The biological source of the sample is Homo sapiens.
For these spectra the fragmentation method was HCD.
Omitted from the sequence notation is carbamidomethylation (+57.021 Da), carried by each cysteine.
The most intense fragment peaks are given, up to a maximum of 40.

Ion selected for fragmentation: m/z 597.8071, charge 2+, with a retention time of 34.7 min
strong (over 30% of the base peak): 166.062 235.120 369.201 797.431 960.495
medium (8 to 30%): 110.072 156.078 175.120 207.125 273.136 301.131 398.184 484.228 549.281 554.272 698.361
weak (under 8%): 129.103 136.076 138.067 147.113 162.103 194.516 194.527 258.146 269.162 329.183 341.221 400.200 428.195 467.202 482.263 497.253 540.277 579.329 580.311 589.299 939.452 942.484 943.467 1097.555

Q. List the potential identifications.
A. PHYVTLDGHR
Confidence: confident

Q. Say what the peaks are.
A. 110.072: Imm-H; 136.076: Imm-Y; 175.120: y1; 207.125: a2; 235.120: b2; 273.136: int. HY-CO; 301.131: int. HY; 369.201: y3; 398.184: b3; 400.200: int. HYV; 467.202: y4-NH3; 484.228: y4; 497.253: b4; 540.277: y9-H2O^2+; 549.281: y9^2+; 589.299: precursor-NH3^2+; 698.361: y6; 797.431: y7; 942.484: y8-H2O; 943.467: y8-NH3; 960.495: y8; 1097.555: y9